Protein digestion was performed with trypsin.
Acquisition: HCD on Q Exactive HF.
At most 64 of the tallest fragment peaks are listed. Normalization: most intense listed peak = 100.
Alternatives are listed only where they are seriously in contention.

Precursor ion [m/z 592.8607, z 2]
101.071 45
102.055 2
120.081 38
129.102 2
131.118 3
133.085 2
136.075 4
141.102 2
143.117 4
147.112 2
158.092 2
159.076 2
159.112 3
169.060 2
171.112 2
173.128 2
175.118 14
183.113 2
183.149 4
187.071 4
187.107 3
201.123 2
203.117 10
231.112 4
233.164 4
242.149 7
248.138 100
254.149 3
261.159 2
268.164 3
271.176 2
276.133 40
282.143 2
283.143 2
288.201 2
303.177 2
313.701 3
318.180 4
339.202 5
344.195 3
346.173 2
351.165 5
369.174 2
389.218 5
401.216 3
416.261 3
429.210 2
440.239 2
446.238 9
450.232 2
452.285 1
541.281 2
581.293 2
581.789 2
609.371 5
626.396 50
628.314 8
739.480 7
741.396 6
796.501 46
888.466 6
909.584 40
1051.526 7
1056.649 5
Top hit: (cam)-AFLGLPIGAIR
ID confidence: 85%
Mods: carbamidomethylation on the N-terminus
Theoretical neutral mass: 1183.7077 Da
Error: -0.7 ppm
Explained intensity: 79%
Bonds covered: 8 of 10
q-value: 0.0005
Order not shown by the fragments: P6-I7, G8-A9
Marked peaks: [(175.12, "y1"), (288.20, "y2"), (416.26, "y4"), (626.40, "y6"), (313.70, "y6 2+"), (739.48, "y7"), (796.50, "y8"), (909.58, "y9"), (1056.65, "y10"), (276.13, "b2"), (389.22, "b3"), (446.24, "b4"), (158.09, "y1-NH3"), (271.18, "y2-NH3"), (609.37, "y6-NH3"), (101.07, "a1"), (248.14, "a2"), (143.12, "int. LG-CO"), (171.11, "int. LG"), (233.16, "int. FL-CO"), (242.15, "int. IGA"), (261.16, "int. FL"), (268.16, "int. GLP"), (318.18, "int. FLG"), (339.20, "int. PIGA"), (452.29, "int. PIGAI"), (120.08, "Imm-F")]